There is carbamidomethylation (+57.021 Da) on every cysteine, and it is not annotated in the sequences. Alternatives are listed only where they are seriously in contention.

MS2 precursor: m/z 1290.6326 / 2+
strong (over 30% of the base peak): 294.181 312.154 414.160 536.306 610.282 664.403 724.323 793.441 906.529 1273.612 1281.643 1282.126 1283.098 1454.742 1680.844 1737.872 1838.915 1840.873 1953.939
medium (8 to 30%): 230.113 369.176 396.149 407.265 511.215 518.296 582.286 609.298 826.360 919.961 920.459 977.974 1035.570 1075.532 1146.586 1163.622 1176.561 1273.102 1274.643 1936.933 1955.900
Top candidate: QTSGGPVDTGPEYQQELEKELFK [99%]
Modifications: none | Formula: C113H174N28O41 | Monoisotopic mass: 2579.2391 Da | Precursor mass error: +4.5 ppm | Share of listed intensity explained: 71% | Bond coverage: 15 of 22 | Stretches of unproven order: Q1-T2, S3-G5, P6-V7, P11-E12, Y13-Q14, F22-K23
Ion assignments: 294.181 [y2+]; 407.265 [y3+]; 536.306 [y4+]; 664.403 [y5+]; 793.441 [y6+]; 906.529 [y7+]; 1035.570 [y8+]; 1163.622 [y9+]; 1454.742 [y11+]; 1680.844 [y13+]; 1737.872 [y14+]; 1838.915 [y15+]; 919.961 [y15++]; 1953.939 [y16+]; 1075.532 [y18++]; 230.113 [b2+]; 518.296 [y4-H2O+]; 414.160 [b5-NH3+]; 511.215 [b6-NH3+]; 609.298 [b7-H2O+]; 610.282 [b7-NH3+]; 724.323 [b8-H2O+]; 826.360 [b9-NH3+]; 312.154 [PVD internal]; 369.176 [GPVD internal]; 920.459 [y15++ iso1]

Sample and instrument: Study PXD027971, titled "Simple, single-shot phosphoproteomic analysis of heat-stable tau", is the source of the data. Organisms in this study: Macaca mulatta and Rattus norvegicus. Recorded for this sample: material: dorsolateral prefrontal cortex; time: 19.5 years of age; age group: aged, low tau phosphorylation; extract: heat-stable fraction, total lysate (unenriched). Proteolysis: trypsin. MS/MS acquired on Q Exactive.